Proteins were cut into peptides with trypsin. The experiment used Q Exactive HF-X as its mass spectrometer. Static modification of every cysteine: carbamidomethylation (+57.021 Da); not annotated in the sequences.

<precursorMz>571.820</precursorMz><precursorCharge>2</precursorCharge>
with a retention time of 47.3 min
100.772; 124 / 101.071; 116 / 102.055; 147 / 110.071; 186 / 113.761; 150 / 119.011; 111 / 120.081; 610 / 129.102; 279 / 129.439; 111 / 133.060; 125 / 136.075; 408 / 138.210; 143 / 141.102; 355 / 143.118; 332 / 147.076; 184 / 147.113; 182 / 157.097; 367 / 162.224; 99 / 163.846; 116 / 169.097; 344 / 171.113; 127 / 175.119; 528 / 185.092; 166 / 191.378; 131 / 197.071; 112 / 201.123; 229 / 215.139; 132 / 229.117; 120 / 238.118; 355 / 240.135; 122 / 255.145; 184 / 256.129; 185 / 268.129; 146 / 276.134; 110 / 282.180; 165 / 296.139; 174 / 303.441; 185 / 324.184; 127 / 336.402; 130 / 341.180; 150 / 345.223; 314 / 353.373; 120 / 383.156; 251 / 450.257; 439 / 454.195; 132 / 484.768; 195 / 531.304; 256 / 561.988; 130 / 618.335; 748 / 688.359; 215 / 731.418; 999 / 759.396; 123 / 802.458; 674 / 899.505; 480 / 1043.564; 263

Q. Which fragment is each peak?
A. 175.119 (y1+), 531.304 (y4+), 618.335 (y5+), 731.418 (y6+), 802.458 (y7+), 899.505 (y8+), 450.257 (y8++), 1043.564 (y10+), 157.097 (b2+), 341.180 (b4+), 484.768 (y9-H2O++), 129.102 (a2+), 141.102 (internal PA-CO), 169.097 (internal PA), 185.092 (internal SP), 201.123 (internal LS), 238.118 (internal SPA-H2O), 256.129 (internal SPA), 282.180 (internal PAL)

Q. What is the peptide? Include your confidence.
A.
#1 VGSPALSAWVR (confidence 0.99)

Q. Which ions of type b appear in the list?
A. b2 and b4.

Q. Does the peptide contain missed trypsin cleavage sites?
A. The peptide contains none.

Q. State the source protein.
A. ESX-5 secretion system protein EccE5 (eccE5, P9WJE3, Mycobacterium tuberculosis), residues 326 to 336.

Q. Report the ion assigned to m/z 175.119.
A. At m/z 175.119 the ion is y1+, which denotes the last residue (R), charge 1+.